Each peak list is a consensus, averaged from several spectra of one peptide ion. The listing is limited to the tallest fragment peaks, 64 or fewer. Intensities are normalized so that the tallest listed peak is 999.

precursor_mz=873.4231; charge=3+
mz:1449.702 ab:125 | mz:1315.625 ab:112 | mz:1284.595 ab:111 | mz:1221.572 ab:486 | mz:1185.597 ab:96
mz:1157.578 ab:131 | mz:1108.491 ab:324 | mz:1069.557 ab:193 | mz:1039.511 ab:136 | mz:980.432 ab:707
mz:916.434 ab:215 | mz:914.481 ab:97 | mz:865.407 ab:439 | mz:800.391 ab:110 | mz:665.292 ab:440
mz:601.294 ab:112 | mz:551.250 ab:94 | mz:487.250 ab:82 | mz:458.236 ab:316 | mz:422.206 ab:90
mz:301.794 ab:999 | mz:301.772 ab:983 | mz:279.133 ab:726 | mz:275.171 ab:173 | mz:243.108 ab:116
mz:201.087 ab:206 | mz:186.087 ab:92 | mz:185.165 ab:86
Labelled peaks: y3 at 275.171, y4 at 422.206, y5 at 551.250, y6 at 665.292, y8 at 865.407, y9 at 980.432, y10 at 1108.491, y11 at 1221.572, b2 at 201.087, b10 at 1039.511, b13 at 1284.595, y5-64 at 487.250, y6-64 at 601.294, y9-64 at 916.434, y11-64 at 1157.578, internal-GQ at 186.087, internal-NQ at 243.108
Best match: AEGQQLVNQAMGGILQDSINEM(+15.99)GAK - strong, 90%
Formula: C107H180N32O40S2 | Intensity explained: 51% | Bonds covered: 11 of 24 | Source protein: Uncharacterized protein YggN (yggN, P0ADS9) | Taxon: Escherichia coli | Order not shown by the fragments: A1-E2, G3-A10, M11-G13, S18-I19, G23-K25

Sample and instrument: Material from Escherichia coli was analysed. The fragments were produced by HCD.